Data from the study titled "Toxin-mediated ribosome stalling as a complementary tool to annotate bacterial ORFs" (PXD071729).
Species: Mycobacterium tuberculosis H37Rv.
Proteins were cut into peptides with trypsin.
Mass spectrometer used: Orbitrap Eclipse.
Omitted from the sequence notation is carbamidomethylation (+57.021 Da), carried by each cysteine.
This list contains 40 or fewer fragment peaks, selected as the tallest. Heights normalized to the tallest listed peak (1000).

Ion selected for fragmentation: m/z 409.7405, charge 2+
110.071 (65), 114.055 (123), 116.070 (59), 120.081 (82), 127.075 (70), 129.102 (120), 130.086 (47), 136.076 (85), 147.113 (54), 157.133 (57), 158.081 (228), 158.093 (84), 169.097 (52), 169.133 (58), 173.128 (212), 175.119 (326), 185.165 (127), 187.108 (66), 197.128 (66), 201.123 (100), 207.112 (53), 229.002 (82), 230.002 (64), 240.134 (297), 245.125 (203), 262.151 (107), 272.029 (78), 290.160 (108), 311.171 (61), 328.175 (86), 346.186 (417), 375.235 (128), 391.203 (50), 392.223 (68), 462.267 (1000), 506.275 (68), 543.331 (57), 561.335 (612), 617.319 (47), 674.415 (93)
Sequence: GSLVSISR
Chance of being right: 0.99
PTMs: none; Calculated monoisotopic mass: 817.4658 Da; Explained intensity: 57%; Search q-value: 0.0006; Protein: Sensor-like histidine kinase SenX3 (senX3, P9WGK5); Protein's organism: Mycobacterium tuberculosis
Annotated peaks: 175.119 y1 +R, 262.151 y2 +S, 375.235 y3 +I, 462.267 y4 +S, 561.335 y5 +V, 674.415 y6 +L, 158.093 y1-17, 245.125 y2-17, 240.134 b3-18, 169.097 internal-VS-18, 173.128 internal-SL-28, 187.108 internal-VS, 201.123 internal-SL